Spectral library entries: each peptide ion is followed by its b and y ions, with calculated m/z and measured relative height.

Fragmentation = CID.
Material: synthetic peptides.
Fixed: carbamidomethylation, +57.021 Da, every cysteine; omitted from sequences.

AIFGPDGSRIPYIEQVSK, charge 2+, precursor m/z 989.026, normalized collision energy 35
332.20 : 1 "b_3"
333.21 : 4 "y_3"
389.22 : 5 "b_4"
461.27 : 8 "y_4"
486.27 : 3 "b_5"
556.30 : 2 "b_11 2+"
590.31 : 14 "y_5"
601.30 : 15 "b_6"
616.85 : 1 "y_10 2+"
637.83 : 2 "b_12 2+"
658.32 : 3 "b_7"
660.37 : 3 "y_11 2+"
688.88 : 72 "y_12 2+"
694.37 : 6 "b_13 2+"
703.40 : 8 "y_6"
745.35 : 4 "b_8"
746.39 : 10 "y_13 2+"
758.89 : 10 "b_14 2+"
794.92 : 18 "y_14 2+"
822.92 : 27 "b_15 2+"
866.46 : 8 "y_7"
872.46 : 14 "b_16 2+"
896.97 : 65 "y_16 2+"
901.45 : 20 "b_9"
915.97 : 11 "b_17 2+"
953.51 : 13 "y_17 2+"
963.51 : 46 "y_8"
1014.54 : 40 "b_10"
1076.60 : 9 "y_9"
1111.59 : 4 "b_11"
1232.70 : 5 "y_10"
1274.65 : 16 "b_12"
1319.73 : 4 "y_11"
1376.75 : 100 "y_12"
1387.74 : 30 "b_13"
1491.78 : 6 "y_13"
1516.78 : 31 "b_14"
1588.83 : 4 "y_14"
1644.84 : 13 "b_15"
1645.85 : 18 "y_15"
1743.91 : 19 "b_16"
1792.92 : 2 "y_16"
1830.94 : 3 "b_17"

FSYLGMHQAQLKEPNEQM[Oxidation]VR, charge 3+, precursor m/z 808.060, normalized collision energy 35
339.67 : 1 "y_5 2+"
396.69 : 3 "y_6 2+"
398.17 : 9 "b_3"
418.69 : 4 "b_7 2+"
421.22 : 3 "y_3"
445.21 : 10 "y_7 2+"
482.72 : 1 "b_8 2+"
509.73 : 4 "y_8 2+"
511.26 : 4 "b_4"
518.24 : 1 "b_9 2+"
549.28 : 6 "y_4"
568.28 : 6 "b_5"
573.78 : 9 "y_9 2+"
582.27 : 5 "b_10 2+"
630.32 : 15 "y_10 2+"
638.81 : 9 "b_11 2+"
678.32 : 6 "y_5"
694.35 : 11 "y_11 2+"
699.32 : 8 "b_6"
702.86 : 9 "b_12 2+"
729.87 : 56 "y_12 2+"
767.38 : 89 "b_13 2+"
792.37 : 8 "y_6"
793.90 : 16 "y_13 2+"
836.38 : 10 "b_7"
862.43 : 39 "y_14 2+"
872.93 : 4 "b_15 2+"
889.42 : 96 "y_7"
927.95 : 5 "y_15 2+"
937.45 : 8 "b_16 2+"
956.46 : 100 "y_16 2+"
964.43 : 6 "b_8"
1001.48 : 4 "b_17 2+"
1013.00 : 33 "y_17 2+"
1018.46 : 38 "y_8"
1035.47 : 6 "b_9"
1075.00 : 3 "b_18 2+"
1094.54 : 15 "y_18 2+"
1124.53 : 5 "b_19 2+"
1138.05 : 5 "y_19 2+"
1146.56 : 9 "y_9"
1163.53 : 13 "b_10"
1259.64 : 4 "y_10"
1276.61 : 24 "b_11"
1404.71 : 5 "b_12"

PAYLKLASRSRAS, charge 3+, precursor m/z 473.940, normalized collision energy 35
169.10 : 8 "b_2"
332.16 : 9 "b_3"
333.19 : 2 "y_3"
343.72 : 1 "b_6 2+"
367.70 : 3 "y_7 2+"
420.22 : 2 "y_4"
422.75 : 3 "b_8 2+"
424.24 : 10 "y_8 2+"
445.24 : 14 "b_4"
488.29 : 33 "y_9 2+"
544.83 : 27 "y_10 2+"
573.34 : 2 "b_5"
626.36 : 100 "y_11 2+"
657.89 : 2 "b_12 2+"
661.88 : 46 "y_12 2+"

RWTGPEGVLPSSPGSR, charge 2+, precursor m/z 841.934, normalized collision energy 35
400.72 : 5 "y_8 2+"
416.23 : 15 "y_4"
444.24 : 5 "b_3"
450.25 : 5 "y_9 2+"
498.77 : 7 "b_9 2+"
501.26 : 12 "b_4"
503.26 : 7 "y_5"
547.29 : 5 "b_10 2+"
590.29 : 5 "y_6"
591.81 : 7 "y_12 2+"
598.31 : 10 "b_5"
620.32 : 5 "y_13 2+"
634.33 : 7 "b_12 2+"
670.84 : 20 "y_14 2+"
682.85 : 10 "b_13 2+"
687.34 : 51 "y_7"
711.36 : 15 "b_14 2+"
727.35 : 100 "b_6"
754.88 : 7 "b_15 2+"
763.88 : 15 "y_15 2+"
784.37 : 20 "b_7"
800.43 : 44 "y_8"
883.44 : 15 "b_8"
899.49 : 12 "y_9"
956.52 : 98 "y_10"
996.53 : 83 "b_9"
1085.56 : 5 "y_11"
1093.58 : 10 "b_10"
1180.61 : 15 "b_11"
1182.61 : 12 "y_12"
1239.63 : 29 "y_13"
1267.64 : 32 "b_12"
1340.68 : 22 "y_14"
1421.72 : 2 "b_14"
1508.75 : 20 "b_15"
1526.76 : 39 "y_15"

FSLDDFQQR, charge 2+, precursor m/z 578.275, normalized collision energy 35
175.12 : 4 "y_1"
235.11 : 19 "b_2"
303.18 : 18 "y_2"
348.19 : 2 "b_3"
404.68 : 2 "y_6 2+"
431.24 : 30 "y_3"
461.22 : 48 "y_7 2+"
463.22 : 25 "b_4"
504.74 : 16 "y_8 2+"
693.33 : 58 "y_5"
725.31 : 7 "b_6"
808.36 : 100 "y_6"
853.37 : 7 "b_7"
921.44 : 75 "y_7"
981.43 : 6 "b_8"
1008.47 : 16 "y_8"

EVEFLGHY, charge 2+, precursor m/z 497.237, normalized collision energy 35
182.08 : 7 "y_1"
229.12 : 4 "b_2"
319.14 : 3 "y_2"
358.16 : 4 "b_3"
376.16 : 100 "y_3"
383.18 : 6 "y_6 2+"
406.70 : 5 "b_7 2+"
489.25 : 53 "y_4"
618.31 : 3 "b_5"
636.31 : 21 "y_5"
765.36 : 12 "y_6"
812.39 : 6 "b_7"

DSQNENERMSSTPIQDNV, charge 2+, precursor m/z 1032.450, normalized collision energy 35
475.21 : 6 "y_4"
574.21 : 2 "b_5"
685.35 : 72 "y_6"
786.40 : 15 "y_7"
817.30 : 3 "b_7"
859.38 : 4 "b_15 2+"
867.39 : 1 "y_15 2+"
873.43 : 5 "y_8"
916.89 : 3 "b_16 2+"
931.42 : 1 "y_16 2+"
960.46 : 6 "y_9"
973.40 : 12 "b_8"
974.94 : 5 "y_17 2+"
1091.50 : 4 "y_10"
1104.44 : 13 "b_9"
1191.47 : 14 "b_10"
1247.60 : 5 "y_11"
1278.50 : 17 "b_11"
1376.65 : 2 "y_12"
1379.55 : 100 "b_12"
1490.69 : 3 "y_13"
1589.69 : 12 "b_14"
1717.74 : 2 "b_15"

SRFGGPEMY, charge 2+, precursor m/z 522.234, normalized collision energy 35
182.08 : 28 "y_1"
244.14 : 6 "b_2"
313.12 : 24 "y_2"
366.18 : 3 "b_7 2+"
391.21 : 4 "b_3"
431.70 : 100 "b_8 2+"
448.23 : 6 "b_4"
505.25 : 11 "b_5"
539.22 : 6 "y_4"
596.24 : 4 "y_5"
602.30 : 1 "b_6"
653.26 : 2 "y_6"
731.35 : 48 "b_7"
800.33 : 10 "y_7"
862.39 : 77 "b_8"